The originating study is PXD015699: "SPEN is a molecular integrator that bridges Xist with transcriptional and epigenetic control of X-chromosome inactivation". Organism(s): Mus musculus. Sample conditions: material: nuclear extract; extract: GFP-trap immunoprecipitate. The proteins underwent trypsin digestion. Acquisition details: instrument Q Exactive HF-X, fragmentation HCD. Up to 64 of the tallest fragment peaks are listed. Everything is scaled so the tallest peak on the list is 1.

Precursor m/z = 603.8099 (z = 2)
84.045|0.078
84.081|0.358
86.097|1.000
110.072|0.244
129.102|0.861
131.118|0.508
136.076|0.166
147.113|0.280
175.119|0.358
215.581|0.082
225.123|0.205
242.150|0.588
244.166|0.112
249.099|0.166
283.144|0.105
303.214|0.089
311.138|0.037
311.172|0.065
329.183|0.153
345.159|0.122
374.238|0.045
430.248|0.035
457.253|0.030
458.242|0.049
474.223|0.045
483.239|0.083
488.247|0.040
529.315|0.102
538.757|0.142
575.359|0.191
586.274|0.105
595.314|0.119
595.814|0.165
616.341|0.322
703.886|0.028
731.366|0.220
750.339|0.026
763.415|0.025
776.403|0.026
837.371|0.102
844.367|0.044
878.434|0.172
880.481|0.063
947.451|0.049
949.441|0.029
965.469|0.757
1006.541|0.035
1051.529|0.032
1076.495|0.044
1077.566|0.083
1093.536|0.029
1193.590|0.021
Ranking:
1) LQSFDSPERK (99%)
Modified residues: none
Molecular formula: C52H83N15O18
Theoretical neutral mass: 1205.6041 Da
Error: +1.0 ppm
Bonds covered: 8 of 9
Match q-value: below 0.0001
Protein match: RNA binding motif protein 6 (Rbm6, S4R1W5)
Protein positions: 1015-1024
Stretches of unproven order: P7-E8
Fragment matches: 84.05 = imm E-H2O, 84.08 = imm K-NH3, 86.10 = imm L/I, 129.10 = y1-H2O, 147.11 = y1, 225.12 = b2-NH3, 242.15 = b2, 303.21 = y2, 311.17 = b3-H2O, 329.18 = b3, 458.24 = b4-H2O, 483.24 = y8^2, 529.32 = y4, 538.76 = y9-NH3^2, 616.34 = y5, 731.37 = y6, 878.43 = y7, 947.45 = y8-H2O, 965.47 = y8, 1076.50 = y9-NH3, 1093.54 = y9